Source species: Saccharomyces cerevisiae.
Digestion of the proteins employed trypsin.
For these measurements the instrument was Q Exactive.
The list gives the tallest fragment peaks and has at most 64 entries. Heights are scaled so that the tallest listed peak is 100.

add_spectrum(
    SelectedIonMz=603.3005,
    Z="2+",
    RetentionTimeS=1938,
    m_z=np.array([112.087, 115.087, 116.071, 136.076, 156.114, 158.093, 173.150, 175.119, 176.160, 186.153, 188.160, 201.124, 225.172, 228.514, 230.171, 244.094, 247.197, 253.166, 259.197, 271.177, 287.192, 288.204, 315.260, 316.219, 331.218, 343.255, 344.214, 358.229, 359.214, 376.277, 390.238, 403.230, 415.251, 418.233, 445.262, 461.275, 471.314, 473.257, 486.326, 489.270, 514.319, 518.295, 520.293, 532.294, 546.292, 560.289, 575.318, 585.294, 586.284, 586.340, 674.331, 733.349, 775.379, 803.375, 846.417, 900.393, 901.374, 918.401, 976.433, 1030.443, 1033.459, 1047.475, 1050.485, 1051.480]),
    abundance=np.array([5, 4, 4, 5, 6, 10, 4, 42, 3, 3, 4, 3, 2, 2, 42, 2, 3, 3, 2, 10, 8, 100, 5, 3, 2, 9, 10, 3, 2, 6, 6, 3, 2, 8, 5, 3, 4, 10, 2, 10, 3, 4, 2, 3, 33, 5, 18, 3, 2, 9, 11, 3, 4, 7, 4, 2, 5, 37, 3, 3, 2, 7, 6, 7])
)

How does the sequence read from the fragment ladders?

Taking the precursor at m/z 603.3005 with its charge of 2+, we get a neutral mass of 1204.586 Da.

Beginning at water plus a proton (19.018), read the y ions from the C-terminus:
y1 175.119: +156.101 = R
y2 288.204: +113.085 = L/I
y3 403.230: +115.026 = D
y? 733.349: +330.119 = a gap that this step does not resolve
Whole peptide (MH+) minus the last y ion: 472.24 = a gap consistent with D + Q, or E + N, or G + W, after taking off the terminal +229.16

b series, read from the N-terminus, starting from a proton (1.007):
b1 344.214: +343.207 = N with the terminal +229.16
b2 473.257: +129.043 = E
b3 560.289: +87.032 = S
b4 674.331: +114.042 = N
b5 803.375: +129.044 = E
b6 918.401: +115.026 = D
From the final b ion to the full peptide (MH+, water subtracted): 269.18 = a gap consistent with L/I + R

Spectrum assigned to [+229.1629]-NESNEDIR (calc. 1204.589 Da). The mass differences alone cannot distinguish L from I.

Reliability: 0.99
Ions assigned:
  175.119 y1
  288.204 y2
  403.230 y3
  733.349 y6
  344.214 b1
  473.257 b2
  560.289 b3
  674.331 b4
  803.375 b5
  918.401 b6
  158.093 y1-17
  271.177 y2-17
  900.393 b6-18
  901.374 b6-17
  316.219 a1
  445.262 a2
  532.294 a3
  775.379 a5
  244.094 int NE
  112.087 imm. R-17
  230.171 tag ion